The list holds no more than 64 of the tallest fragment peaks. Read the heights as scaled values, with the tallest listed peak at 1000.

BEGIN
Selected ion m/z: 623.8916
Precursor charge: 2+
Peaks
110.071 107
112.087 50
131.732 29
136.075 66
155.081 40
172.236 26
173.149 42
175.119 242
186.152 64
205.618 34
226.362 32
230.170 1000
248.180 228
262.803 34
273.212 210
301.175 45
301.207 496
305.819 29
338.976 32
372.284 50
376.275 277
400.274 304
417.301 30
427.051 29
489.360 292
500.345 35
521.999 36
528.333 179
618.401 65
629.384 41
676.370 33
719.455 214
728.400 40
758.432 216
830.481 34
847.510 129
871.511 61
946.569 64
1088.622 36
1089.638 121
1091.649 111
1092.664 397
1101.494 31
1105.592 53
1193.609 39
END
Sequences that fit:
1. [TMT6plex]-AVQTELK[TMT6plex] (0.99)
PTMs: a TMT 6/10/11-plex tag on the N-terminus and a TMT 6/10/11-plex tag on K7
Theoretical neutral mass: 1245.7698 Da
Explained intensity: 64%
Bonds covered: 6 of 6
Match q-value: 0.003
Protein: Prolactin-inducible protein (PIP, P12273)
Species: Homo sapiens
Fragment assignments: [(230.170, "cleaved tag"), (301.207, "b1"), (400.274, "b2"), (489.360, "y2"), (376.275, "y1"), (758.432, "b5"), (719.455, "y4"), (273.212, "a1"), (528.333, "b3"), (847.510, "y5"), (618.401, "y3"), (946.569, "y6"), (871.511, "b6"), (372.284, "a2"), (629.384, "b4"), (500.345, "a3"), (830.481, "y5-NH3")]

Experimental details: The biological material was derived from Homo sapiens. The sample: material: lysate mix of HEK293, K-562, HepG2 cells and placenta; method: kinobeads pull-down, TMT labelled. Enzymatic digestion was performed using trypsin.